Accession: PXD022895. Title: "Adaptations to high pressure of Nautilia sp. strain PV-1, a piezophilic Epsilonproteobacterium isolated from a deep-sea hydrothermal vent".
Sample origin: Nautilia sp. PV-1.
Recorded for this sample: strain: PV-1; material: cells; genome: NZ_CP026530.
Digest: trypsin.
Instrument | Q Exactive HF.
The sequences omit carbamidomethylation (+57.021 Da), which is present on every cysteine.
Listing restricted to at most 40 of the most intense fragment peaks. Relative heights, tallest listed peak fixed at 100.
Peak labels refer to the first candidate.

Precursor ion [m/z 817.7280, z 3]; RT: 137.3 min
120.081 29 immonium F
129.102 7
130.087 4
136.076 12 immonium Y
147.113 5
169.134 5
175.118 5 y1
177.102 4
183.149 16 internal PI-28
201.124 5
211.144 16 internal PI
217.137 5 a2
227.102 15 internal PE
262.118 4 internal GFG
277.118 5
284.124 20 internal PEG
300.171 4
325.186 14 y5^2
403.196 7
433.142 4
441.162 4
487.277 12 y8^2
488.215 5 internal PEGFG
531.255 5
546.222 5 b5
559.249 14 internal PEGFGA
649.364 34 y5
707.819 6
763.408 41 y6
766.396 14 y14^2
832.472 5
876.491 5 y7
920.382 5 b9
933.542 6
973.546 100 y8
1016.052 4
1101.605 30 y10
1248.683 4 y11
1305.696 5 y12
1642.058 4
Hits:
1) LMDDAMSGVPEGFGAPINPTIYR 0.90
Formula: C108H167N27O34S2
Intensity explained: 83%
Cleavages seen: 10 of 22
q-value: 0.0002
Protein: DUF505 domain-containing protein (NAMH_1115, B9LA53)
Position in protein: 519-541
Observed mass: 2450.162 Da
Residues whose order the peaks leave open: L1-A5, M6-V9, P10-E11, G14-A15, P19-Y22